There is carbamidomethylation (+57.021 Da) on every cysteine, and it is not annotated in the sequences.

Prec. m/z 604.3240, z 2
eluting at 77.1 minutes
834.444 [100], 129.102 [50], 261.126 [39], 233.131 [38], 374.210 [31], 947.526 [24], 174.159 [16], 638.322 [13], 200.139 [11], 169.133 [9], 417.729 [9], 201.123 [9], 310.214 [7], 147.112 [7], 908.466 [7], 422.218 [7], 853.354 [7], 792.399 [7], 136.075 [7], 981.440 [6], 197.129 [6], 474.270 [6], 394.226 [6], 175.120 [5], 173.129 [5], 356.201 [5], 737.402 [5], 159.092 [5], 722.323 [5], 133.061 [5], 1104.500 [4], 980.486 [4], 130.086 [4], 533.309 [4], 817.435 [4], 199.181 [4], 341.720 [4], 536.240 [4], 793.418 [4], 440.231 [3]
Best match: M(ox)ILPVGASTFR, firm
PTMs: oxidation on M1
Precursor error: -8.0 ppm
Intensity explained: 58%
Bond coverage: 5 of 10
Measured neutral mass: 1206.633 Da
Residues the ladder does not order: M1-I2, G6-F10
Assigned peaks: 175.120 y1 | 197.129 b2-CH4SO | 233.131 a2 | 261.126 b2 | 310.214 b3-CH4SO | 356.201 b3-H2O | 374.210 b3 | 417.729 y8(2+) | 474.270 y9(2+) | 638.322 y6 | 737.402 y7 | 834.444 y8 | 947.526 y9

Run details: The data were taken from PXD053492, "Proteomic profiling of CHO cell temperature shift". This one is from Cricetulus griseus. Cells were lysed in RIPA buffer with sonication, then digested with trypsin by semi-automated SP3. Peptides were separated by nano C18 reversed-phase LC with a 150 min gradient and analysed by Orbitrap DDA (top 20 HCD) in positive mode. Recorded for this sample: strain: CHO-K1 (monoclonal antibody producing); material: cells; medium: SFM-II; treatment: temperature shift to 31 °C. The digesting enzyme was trypsin. The instrument was Orbitrap Eclipse, and the fragmentation method was HCD.